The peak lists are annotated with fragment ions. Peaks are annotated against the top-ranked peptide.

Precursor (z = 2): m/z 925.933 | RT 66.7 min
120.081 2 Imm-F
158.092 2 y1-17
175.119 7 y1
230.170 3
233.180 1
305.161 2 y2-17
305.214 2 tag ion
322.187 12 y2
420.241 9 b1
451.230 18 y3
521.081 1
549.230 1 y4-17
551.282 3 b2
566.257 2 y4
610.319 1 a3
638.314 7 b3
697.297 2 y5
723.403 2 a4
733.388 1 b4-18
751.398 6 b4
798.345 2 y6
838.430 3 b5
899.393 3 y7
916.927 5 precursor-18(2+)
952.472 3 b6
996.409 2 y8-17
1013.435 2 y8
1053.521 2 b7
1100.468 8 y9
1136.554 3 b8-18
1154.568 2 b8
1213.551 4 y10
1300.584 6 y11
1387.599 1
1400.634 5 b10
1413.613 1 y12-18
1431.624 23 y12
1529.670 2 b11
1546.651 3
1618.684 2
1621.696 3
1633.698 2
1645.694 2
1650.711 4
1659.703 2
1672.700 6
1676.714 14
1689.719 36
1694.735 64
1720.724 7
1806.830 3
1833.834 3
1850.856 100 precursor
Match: [TMTpro]-DMSISNTTMDEFR - 0.99
Modified residues: a TMTpro tag on the N-terminus | Elemental formula: C70[13C]7H124N18[15N]2O28S2 | Calculated mass: 1849.8511 Da | Explained intensity: 62% | From protein: Cullin-3 (Cul3, B5DF89) | Protein positions: 476-488 | Order taken from the database: none

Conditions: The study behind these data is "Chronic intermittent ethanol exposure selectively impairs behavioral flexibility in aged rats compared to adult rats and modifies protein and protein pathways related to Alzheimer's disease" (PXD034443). The sample was taken from Rattus norvegicus. Experimental condition: material: hippocampus; time: young adult (8 weeks old at start); tmt mix: ethanol gavage and water gavage rats; fraction: 16. The protein sample was treated with trypsin for digestion. MS used: Q Exactive HF.